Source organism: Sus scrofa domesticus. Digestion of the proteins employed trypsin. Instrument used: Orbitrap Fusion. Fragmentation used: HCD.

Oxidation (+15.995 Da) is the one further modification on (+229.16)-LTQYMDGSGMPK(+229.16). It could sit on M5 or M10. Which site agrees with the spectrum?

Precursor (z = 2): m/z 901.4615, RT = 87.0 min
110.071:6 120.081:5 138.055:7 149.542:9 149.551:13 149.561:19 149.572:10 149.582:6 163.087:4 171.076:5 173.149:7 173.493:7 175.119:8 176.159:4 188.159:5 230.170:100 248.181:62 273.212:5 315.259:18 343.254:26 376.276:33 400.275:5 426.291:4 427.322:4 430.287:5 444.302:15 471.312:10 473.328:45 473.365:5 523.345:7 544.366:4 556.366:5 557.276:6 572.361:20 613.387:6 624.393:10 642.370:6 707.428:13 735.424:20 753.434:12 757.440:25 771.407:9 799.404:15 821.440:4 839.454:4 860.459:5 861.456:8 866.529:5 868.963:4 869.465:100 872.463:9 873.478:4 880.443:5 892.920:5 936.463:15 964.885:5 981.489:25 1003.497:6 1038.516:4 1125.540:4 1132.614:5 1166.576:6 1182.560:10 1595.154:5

The modified residue is M10: (+229.16)-LTQYMDGSGM(+15.99)PK(+229.16). Evidence: y7 at 936.463, b6 at 981.489 and b9 at 1182.560. Fits M10. Does not fit M5.

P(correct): 99%
Peak labels: 376.276: y1, 473.328: y2, 821.440: y6, 936.463: y7, 343.254: b1, 444.302: b2, 572.361: b3, 735.424: b4, 981.489: b6, 1038.516: b7, 1125.540: b8, 1182.560: b9, 556.366: y3-64, 613.387: y4-64, 757.440: y6-64, 872.463: y7-64, 1166.576: y9-64, 426.291: b2-18, 315.259: a1, 544.366: a3, 707.428: a4, 869.465: precursor-64(2+), 230.170: whole tag